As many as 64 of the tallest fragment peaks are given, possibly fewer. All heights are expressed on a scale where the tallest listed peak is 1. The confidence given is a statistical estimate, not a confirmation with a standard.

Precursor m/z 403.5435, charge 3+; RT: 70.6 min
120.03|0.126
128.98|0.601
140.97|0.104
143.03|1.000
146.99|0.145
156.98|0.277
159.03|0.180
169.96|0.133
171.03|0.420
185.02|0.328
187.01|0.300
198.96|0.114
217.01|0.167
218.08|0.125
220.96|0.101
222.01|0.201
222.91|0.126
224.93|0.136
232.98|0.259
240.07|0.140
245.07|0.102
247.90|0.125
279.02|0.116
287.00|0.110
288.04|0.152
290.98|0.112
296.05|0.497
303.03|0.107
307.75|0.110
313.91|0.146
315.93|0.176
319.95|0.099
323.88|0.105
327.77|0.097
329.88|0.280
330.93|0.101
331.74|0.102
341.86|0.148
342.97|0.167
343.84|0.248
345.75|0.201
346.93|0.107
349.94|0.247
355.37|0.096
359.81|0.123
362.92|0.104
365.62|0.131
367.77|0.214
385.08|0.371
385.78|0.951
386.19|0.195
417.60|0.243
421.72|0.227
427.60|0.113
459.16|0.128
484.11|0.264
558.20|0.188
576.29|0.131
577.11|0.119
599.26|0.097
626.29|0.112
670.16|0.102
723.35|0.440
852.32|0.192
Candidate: GLADEFEKTAK
Probability: 99%
Formula: C53H85N13O19
Mass error: +0.2 ppm
Share of listed intensity explained: 25%
Backbone bonds with an ion: 5 of 10
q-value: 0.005
Protein match: ABC-type transporter, periplasmic component: HAAT family (livK2, Q0K7B6)
Residues: 203-213
Protein's organism: Cupriavidus necator
Measured neutral mass: 1207.609 Da
Order not shown by the fragments: G1-L2, F6-A10
Peak assignments: 146.99: y1+ | 723.35: y6+ | 852.32: y7+ | 484.11: y8++ | 171.03: b2+ | 128.98: y1-H2O+ | 143.03: a2+ | 576.29: y5+ or y10++ | 120.03: immonium F

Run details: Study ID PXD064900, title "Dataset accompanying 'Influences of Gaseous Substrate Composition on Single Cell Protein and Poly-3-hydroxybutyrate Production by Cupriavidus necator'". Material from Cupriavidus necator H16 was analysed. Proteins were proteolysed with trypsin. Instrument used: Orbitrap Fusion Lumos. Fragments were measured at unit resolution, so match them within 0.5 m/z.